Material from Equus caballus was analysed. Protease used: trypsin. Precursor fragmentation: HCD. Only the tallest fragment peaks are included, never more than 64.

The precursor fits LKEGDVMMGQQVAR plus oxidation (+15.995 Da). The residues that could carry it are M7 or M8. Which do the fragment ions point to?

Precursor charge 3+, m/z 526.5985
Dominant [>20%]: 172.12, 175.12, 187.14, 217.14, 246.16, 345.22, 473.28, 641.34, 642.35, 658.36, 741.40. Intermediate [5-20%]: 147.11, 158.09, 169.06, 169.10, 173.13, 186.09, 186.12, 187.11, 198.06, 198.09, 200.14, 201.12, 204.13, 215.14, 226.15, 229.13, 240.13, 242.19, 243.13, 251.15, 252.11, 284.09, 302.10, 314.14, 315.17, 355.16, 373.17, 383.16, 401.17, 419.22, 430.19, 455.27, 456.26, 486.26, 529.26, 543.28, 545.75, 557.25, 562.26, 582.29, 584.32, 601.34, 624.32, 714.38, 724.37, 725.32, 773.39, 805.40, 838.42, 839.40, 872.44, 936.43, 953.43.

M8 carries the modification: LKEGDVMM(ox)GQQVAR. There is a fit between b7 at 773.39 and y7 at 805.40 and M8, and none between b7 at 773.39 and y7 at 805.40 and M7.

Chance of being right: 99%
Labelled peaks: y1-17 = 158.09, y1 = 175.12, internal GQ = 186.09, y2-17 = 229.13, b2 = 242.19, y2 = 246.16, internal EGD-18 = 284.09, internal EGD = 302.10, internal GQQ = 314.14, internal KEG = 315.17, y3 = 345.22, internal EGDV = 401.17, internal KEGD = 430.19, y4-18 = 455.27, y4-17 = 456.26, y4 = 473.28, b5 = 543.28, y5-17 = 584.32, y5 = 601.34, y6-17 = 641.34, b6 = 642.35, y6 = 658.36, y7-64 = 741.40, b7 = 773.39, y7 = 805.40, y8-64 = 872.44
Another precursor seems to contribute: MIELHNQEYSQGK [z=3] - y1 = 147.11, y2 = 204.13, y4 = 419.22, y5 = 582.29, b5 = 624.32, y8 = 953.43